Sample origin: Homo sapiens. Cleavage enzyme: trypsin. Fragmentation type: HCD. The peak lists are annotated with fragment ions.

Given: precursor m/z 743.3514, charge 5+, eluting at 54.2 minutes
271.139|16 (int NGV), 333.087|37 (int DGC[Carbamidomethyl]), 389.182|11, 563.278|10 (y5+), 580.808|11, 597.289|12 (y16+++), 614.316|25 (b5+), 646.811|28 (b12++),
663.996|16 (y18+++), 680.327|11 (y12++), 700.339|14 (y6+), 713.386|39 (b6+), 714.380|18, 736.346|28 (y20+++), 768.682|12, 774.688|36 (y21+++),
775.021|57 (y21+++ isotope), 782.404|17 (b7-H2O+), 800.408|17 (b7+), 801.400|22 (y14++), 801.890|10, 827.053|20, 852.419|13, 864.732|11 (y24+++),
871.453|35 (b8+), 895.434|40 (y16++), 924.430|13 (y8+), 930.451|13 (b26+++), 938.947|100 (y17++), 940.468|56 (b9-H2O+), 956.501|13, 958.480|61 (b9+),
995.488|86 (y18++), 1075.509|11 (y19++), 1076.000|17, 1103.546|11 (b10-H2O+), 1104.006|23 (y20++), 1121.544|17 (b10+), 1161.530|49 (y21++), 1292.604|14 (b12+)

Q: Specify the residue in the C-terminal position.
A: K (lysine).

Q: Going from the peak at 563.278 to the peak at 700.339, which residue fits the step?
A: The residue mass of histidine (H) is 137.059, which matches the gap of 137.061.

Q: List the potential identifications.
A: KEVQEVSASYNGVDGC[Carbamidomethyl]LSSTLEHQVASHHQSSNK
Conf.: near certain
Lower-ranked matches: none

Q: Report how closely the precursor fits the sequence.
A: m/z (calc) = 743.3509; error = +0.6 ppm.

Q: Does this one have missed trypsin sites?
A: 1 (after K1).

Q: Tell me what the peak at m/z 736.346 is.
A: What appears at m/z 736.346 is y20+++, namely the last 20 residues (GCLSSTLEHQVASHHQSSNK), charge 3+.

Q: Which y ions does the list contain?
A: y5, y6, y8, y12, y14, y16, y17, y18, y19, y20, y21 and y24.